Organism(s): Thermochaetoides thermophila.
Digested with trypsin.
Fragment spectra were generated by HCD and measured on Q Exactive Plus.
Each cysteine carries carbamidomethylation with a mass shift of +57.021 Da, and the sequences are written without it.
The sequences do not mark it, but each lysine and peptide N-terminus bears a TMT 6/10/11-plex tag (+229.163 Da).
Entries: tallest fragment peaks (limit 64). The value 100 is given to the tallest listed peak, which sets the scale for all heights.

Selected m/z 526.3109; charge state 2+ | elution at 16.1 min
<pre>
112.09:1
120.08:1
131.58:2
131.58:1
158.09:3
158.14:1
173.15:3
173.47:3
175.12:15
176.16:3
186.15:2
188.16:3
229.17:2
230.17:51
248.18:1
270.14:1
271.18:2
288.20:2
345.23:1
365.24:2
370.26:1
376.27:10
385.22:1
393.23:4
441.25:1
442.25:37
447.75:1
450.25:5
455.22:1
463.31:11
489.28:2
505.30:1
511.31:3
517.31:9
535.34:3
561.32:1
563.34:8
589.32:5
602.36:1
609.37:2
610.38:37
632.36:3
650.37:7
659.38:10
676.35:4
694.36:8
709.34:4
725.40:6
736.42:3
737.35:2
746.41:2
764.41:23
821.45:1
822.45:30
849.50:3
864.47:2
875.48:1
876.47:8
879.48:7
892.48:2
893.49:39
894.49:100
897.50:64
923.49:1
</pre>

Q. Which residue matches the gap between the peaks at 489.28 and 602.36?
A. Observed 113.08, residue mass 113.08, matched to leucine or isoleucine (L/I).

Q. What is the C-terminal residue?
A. It is arginine (R).

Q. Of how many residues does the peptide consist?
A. Residue count: 7.

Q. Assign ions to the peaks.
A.
m/z 175.12: y1 +R
m/z 288.20: y2 +I
m/z 489.28: y4 +SN
m/z 602.36: y5 +I
m/z 659.38: y6 +G
m/z 393.23: b1 +Y
m/z 450.25: b2 +G
m/z 563.34: b3 +I
m/z 650.37: b4 +S
m/z 764.41: b5 +N
m/z 158.09: y1-NH3
m/z 271.18: y2-NH3
m/z 385.22: y3-NH3
m/z 632.36: b4-H2O
m/z 746.41: b5-H2O
m/z 365.24: a1
m/z 535.34: a3
m/z 736.42: a5
m/z 517.31: prec-H2O^2
m/z 112.09: imm(R-NH3)
m/z 230.17: cleaved tag

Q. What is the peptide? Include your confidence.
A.
- YGISNIR 90%

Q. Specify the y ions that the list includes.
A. y1, y2, y4, y5 and y6.

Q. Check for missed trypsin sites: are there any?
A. No.